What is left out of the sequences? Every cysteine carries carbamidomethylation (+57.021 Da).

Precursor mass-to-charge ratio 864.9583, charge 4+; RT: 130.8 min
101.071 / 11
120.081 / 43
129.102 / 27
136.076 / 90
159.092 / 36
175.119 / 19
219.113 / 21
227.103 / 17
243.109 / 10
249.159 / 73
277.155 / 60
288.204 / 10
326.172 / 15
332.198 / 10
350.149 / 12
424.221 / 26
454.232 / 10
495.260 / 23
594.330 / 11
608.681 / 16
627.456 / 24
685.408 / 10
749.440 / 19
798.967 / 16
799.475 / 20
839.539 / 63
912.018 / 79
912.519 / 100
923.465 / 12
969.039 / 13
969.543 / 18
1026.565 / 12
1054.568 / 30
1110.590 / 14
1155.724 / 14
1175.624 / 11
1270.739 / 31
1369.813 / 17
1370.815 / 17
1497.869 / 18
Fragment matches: 912.519 [y16 2+ iso1]; 136.076 [Imm-Y]; 912.018 [y16 2+]; 249.159 [a2]; 839.539 [y7]; 277.155 [b2]; 120.081 [Imm-F]; 1270.739 [y11]; 1054.568 [y19 2+]; 424.221 [b3]; 627.456 [y5]; 495.260 [b4]; 219.113 [FA internal]; 799.475 [y14 2+ iso1]; 749.440 [y13 2+]; 175.119 [y1]; 969.543 [y17 2+ iso1]; 1497.869 [y13]; 1370.815 [y12 iso1]; 1369.813 [y12]; 227.103 [PE internal]; 798.967 [y14 2+]; 326.172 [PEV internal]; 1155.724 [y10]; 969.039 [y17 2+]; 923.465 [b9]; 594.330 [b5]; 1175.624 [y21 2+]; 101.071 [Imm-Q]; 685.408 [y12 2+]; 454.232 [PEVQ internal]; 288.204 [y2]; 332.198 [LFA internal]; 243.109 [NQ internal]
Plausible peptides:
1. YLFAVTGNGLANQGNNPEVQVDTSKPDILILR | 99%
Modifications: none; Elemental formula: C153H246N42O49; Monoisotopic mass: 3455.8049 Da; Matched intensity: 89%; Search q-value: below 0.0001; Source protein: Glypican-4 (Gpc4, P51655); Residues: 432-463; Measured neutral mass: 3455.804 Da

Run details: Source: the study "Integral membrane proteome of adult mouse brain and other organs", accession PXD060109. The origin of the sample is Mus musculus. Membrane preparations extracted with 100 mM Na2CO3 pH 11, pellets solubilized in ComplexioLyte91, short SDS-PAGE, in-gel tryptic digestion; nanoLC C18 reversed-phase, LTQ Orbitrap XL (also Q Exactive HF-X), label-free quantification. Recorded for this sample: genotype: wild type; material: kidney; extract: integral membrane fraction (carbonate-extracted); time: adult. The digestion used trypsin.